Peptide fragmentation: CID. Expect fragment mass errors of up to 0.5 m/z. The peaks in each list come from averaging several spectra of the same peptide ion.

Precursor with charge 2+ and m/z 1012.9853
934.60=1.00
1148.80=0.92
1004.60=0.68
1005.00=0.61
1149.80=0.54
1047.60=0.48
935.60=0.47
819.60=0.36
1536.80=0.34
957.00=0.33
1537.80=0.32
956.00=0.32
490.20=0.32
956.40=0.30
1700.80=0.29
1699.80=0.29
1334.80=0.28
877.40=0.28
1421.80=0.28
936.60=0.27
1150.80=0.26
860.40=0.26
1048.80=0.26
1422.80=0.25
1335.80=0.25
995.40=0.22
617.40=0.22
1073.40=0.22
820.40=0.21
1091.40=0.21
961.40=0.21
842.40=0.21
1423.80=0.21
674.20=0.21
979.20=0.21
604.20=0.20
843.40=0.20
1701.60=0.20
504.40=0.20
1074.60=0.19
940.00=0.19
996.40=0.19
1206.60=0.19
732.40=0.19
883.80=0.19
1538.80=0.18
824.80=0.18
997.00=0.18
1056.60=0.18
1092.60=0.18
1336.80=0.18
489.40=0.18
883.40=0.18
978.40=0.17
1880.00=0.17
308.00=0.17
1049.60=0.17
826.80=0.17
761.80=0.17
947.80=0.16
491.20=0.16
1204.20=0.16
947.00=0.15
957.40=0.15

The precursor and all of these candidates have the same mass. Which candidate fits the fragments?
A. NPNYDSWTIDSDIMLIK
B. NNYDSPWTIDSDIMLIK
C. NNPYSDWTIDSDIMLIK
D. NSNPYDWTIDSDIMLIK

Candidate A: NPNYDSWTIDSDIMLIK. A count of matched b and y ions gives 18 for A, 13 for B, 16 for C and 13 for D.

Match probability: 99%
Assigned peaks: 504.40 = y4, 617.40 = y5, 732.40 = y6, 819.60 = y7, 934.60 = y8, 1047.60 = y9, 1148.80 = y10, 1334.80 = y11, 1421.80 = y12, 1536.80 = y13, 1699.80 = y14, 956.00 = y16^2+, 489.40 = b4, 604.20 = b5, 877.40 = b7, 978.40 = b8, 1091.40 = b9, 1206.60 = b10, 947.00 = y16-18^2+, 674.20 = b6-17, 860.40 = b7-17, 961.40 = b8-17, 820.40 = y7 13C, 935.60 = y8 13C, 1092.60 = b9 13C, 1149.80 = y10 13C, 1335.80 = y11 13C, 1422.80 = y12 13C, 1537.80 = y13 13C, 1700.80 = y14 13C